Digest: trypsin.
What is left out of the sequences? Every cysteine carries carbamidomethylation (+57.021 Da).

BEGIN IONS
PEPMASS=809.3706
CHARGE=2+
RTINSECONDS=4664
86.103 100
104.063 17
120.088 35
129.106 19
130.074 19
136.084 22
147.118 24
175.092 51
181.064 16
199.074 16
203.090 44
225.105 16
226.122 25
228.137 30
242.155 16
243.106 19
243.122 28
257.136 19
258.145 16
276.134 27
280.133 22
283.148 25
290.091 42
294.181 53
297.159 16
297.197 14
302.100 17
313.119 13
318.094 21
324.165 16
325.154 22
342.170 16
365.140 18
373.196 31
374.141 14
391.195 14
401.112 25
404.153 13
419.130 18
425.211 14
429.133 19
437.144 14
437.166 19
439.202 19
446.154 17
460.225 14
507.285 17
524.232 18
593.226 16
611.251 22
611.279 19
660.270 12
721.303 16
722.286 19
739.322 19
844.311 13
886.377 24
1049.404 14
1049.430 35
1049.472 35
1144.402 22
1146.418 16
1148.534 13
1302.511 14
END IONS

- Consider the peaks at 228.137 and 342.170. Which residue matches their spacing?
  Delta = 114.033; match: asparagine (N) (residue mass 114.043).

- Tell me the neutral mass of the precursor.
  Take the m/z, subtract 1.00728, multiply what remains by 2, and you get 1616.727 Da.

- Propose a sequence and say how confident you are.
  GGLNQVYFQSDDFK 99%

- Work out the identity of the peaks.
  129.106  y1-H2O
147.118  y1
228.137  b3
294.181  y2
318.094  int(SDD)
324.165  b4-H2O
325.154  b4-NH3
342.170  b4
391.195  y3-H2O
439.202  int(YFQ)
446.154  int(QSDD)
524.232  y4
611.279  y5
721.303  y6-H2O
722.286  y6-NH3
739.322  y6
886.377  y7
1049.472  y8
1148.534  y9

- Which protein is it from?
  Flagellar hook-associated protein 1 (BB406_07590, A0AAE5NZC0, Helicobacter pylori), residues 271 to 284 (not unique: other genes encoding it, 10).

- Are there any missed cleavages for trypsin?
  No missed cleavages.